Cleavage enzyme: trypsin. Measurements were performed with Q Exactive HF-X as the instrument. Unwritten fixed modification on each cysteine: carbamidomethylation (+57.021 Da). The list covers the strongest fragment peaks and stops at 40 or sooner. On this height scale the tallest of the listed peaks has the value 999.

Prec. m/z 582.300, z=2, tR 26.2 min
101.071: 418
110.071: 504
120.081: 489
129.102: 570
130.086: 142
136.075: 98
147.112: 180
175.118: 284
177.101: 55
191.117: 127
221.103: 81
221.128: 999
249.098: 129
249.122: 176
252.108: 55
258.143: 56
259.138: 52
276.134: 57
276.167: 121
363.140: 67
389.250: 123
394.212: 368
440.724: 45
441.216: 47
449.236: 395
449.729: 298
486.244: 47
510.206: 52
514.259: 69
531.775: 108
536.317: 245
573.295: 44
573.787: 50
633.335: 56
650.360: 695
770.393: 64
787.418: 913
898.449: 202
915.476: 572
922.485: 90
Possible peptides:
1) TFQHNFLTR (confidence 0.99)
Modifications: none
Molecular formula: C53H78N16O14
Calculated mass: 1162.5883 Da
Bonds covered: 8 of 8
Neutral mass: 1162.585 Da
Fragment annotation: 175.118: y1 +R | 276.167: y2 +T | 389.250: y3 +L | 536.317: y4 +F | 650.360: y5 +N | 787.418: y6 +H | 394.212: y6²⁺ | 915.476: y7 +Q | 531.775: y8²⁺ +F | 249.122: b2 +TF | 259.138: y2-NH3 | 633.335: y5-NH3 | 770.393: y6-NH3 | 898.449: y7-NH3 | 449.236: y7-H2O²⁺ | 449.729: y7-NH3²⁺ | 221.128: a2 | 573.295: precursor-H2O²⁺ | 573.787: precursor-NH3²⁺ | 252.108: int HN | 276.134: int FQ | 101.071: Imm-Q | 110.071: Imm-H | 120.081: Imm-F